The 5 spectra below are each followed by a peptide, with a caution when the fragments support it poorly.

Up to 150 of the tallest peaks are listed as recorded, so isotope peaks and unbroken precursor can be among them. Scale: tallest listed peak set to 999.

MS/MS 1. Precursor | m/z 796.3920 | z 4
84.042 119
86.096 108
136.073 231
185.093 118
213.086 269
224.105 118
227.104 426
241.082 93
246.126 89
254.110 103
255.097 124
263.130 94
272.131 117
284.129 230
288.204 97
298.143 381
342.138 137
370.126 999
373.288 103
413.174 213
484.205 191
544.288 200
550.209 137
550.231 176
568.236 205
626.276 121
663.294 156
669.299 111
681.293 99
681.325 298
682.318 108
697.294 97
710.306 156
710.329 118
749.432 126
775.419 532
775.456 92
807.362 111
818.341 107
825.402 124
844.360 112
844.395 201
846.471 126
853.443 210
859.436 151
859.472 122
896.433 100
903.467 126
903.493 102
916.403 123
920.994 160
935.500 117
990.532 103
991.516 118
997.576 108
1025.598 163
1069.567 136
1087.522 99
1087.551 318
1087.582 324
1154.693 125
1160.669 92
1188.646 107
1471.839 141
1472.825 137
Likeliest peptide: unidentified

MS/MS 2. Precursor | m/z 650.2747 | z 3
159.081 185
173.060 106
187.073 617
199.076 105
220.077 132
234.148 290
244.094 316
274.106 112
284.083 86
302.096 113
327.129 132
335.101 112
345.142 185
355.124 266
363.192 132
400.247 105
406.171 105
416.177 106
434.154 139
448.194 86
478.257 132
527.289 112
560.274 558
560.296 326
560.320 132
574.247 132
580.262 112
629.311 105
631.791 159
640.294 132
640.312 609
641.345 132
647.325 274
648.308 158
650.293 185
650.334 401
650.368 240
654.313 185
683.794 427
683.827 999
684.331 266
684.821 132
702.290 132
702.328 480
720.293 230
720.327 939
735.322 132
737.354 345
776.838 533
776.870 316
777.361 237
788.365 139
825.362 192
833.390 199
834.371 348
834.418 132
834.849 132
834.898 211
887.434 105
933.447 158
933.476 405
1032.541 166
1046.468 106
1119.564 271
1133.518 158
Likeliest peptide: none found

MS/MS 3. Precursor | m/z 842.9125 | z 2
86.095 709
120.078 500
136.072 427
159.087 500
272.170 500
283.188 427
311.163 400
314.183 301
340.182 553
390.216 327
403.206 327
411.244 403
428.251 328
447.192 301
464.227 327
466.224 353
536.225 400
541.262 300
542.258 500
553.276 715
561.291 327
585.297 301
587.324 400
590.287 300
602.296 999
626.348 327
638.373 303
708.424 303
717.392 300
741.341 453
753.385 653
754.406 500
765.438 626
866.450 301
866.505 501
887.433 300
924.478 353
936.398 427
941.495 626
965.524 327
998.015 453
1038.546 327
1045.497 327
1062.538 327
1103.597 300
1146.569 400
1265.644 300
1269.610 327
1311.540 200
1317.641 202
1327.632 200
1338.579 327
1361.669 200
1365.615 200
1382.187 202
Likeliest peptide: none found

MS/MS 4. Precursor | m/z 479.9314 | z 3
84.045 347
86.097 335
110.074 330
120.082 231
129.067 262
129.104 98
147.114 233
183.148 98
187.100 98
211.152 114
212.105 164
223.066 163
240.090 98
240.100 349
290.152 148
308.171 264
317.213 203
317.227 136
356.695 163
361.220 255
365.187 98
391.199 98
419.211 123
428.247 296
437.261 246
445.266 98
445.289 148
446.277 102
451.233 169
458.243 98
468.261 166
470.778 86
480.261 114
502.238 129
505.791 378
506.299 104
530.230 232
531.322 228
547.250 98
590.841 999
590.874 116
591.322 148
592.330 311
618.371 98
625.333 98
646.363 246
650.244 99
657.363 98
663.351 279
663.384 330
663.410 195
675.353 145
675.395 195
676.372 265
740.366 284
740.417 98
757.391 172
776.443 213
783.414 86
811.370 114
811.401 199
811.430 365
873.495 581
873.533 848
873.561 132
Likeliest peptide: EQGIHPLAFQGLK 0.75 or none of these 0.25
Identified fragments: 147.11 is y1 +K; 317.21 is y3 +GL; 663.38 is y6 +AFQ; 873.53 is y8 +PL; 437.26 is y8^2+; 505.79 is y9^2+ +H; 590.84 is y11^2+ +GI; 428.25 is y4-NH3; 646.36 is y6-NH3; 240.10 is b2-H2O; 547.25 is b5-H2O; 757.39 is b7-H2O; 308.17 is int(GIH); 84.05 is immonium E-H2O; 86.10 is immonium L/I; 110.07 is immonium H; 120.08 is immonium F

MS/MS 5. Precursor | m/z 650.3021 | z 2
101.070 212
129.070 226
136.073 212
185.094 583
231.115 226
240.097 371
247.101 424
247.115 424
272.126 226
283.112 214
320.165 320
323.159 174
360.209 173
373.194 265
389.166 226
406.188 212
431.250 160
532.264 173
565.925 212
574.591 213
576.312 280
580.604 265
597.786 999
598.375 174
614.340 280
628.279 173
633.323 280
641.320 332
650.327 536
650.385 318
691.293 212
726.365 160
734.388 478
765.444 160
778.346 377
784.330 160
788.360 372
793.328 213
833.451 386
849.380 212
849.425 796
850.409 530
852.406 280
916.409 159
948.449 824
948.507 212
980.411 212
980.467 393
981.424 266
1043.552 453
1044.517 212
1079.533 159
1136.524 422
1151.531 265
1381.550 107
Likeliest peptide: YGVMDTTTAQGR 0.85 or none of these 0.15
Theoretical neutral mass: 1298.5925 Da
Intensity explained: 20%
Bonds covered: 8 of 11
From protein: Dehydrogenase/reductase SDR family member 7B (DHRS7B, Q6IAN0)
Identified fragments: 360.21 is y3 +QGR; 431.25 is y4 +A; 633.32 is y6 +TT; 734.39 is y7 +T; 849.43 is y8 +D; 980.47 is y9 +M; 1079.53 is y10 +V; 1136.52 is y11 +G; 320.17 is b3 +YGV; 136.07 is immonium Y

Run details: Sample organism: Homo sapiens. The digesting enzyme was trypsin. The instrument used was TripleTOF 5600.